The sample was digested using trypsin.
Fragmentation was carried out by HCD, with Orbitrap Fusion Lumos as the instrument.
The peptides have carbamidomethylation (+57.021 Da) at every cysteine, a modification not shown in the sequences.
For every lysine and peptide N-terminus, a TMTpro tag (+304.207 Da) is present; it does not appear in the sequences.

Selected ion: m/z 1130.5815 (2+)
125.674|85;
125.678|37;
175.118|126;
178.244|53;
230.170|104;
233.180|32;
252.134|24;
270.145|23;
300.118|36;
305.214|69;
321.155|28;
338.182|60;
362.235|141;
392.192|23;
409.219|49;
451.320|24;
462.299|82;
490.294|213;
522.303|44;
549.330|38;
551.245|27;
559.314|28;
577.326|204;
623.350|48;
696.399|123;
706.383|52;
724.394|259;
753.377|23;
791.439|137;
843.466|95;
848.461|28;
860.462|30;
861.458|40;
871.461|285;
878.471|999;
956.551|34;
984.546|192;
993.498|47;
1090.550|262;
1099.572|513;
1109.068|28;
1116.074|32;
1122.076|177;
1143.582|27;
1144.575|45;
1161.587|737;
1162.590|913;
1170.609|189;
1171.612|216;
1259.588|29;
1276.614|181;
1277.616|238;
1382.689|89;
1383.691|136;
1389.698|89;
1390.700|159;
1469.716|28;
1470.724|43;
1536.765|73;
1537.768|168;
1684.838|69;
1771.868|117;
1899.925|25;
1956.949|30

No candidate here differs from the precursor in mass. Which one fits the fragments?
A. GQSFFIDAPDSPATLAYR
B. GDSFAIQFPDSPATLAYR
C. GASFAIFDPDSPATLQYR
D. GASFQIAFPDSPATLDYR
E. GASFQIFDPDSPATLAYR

Option A.

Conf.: high
Annotation:
175.118: y1
338.182: y2
409.219: y3
522.303: y4
623.350: y5
791.439: y7
878.471: y8
993.498: y9
1090.550: y10
1161.587: y11
1276.614: y12
1389.698: y13
1536.765: y14
362.235: b1
490.294: b2
577.326: b3
724.394: b4
871.461: b5
984.546: b6
1099.572: b7
1170.609: b8
1382.689: b10
1469.716: b11
321.155: y2-NH3
392.192: y3-NH3
860.462: y8-H2O
1143.582: y11-H2O
1259.588: y12-NH3
559.314: b3-H2O
706.383: b4-H2O
462.299: a2
549.330: a3
696.399: a4
843.466: a5
956.551: a6
1122.076: parent-NH3(2+)
252.134: internal-PAT-H2O
270.145: internal-PAT
300.118: internal-PDS
305.214: tag ion
1162.590: y11 13C
1171.612: b8 13C
1277.616: y12 13C
1383.691: b10 13C
1470.724: b11 13C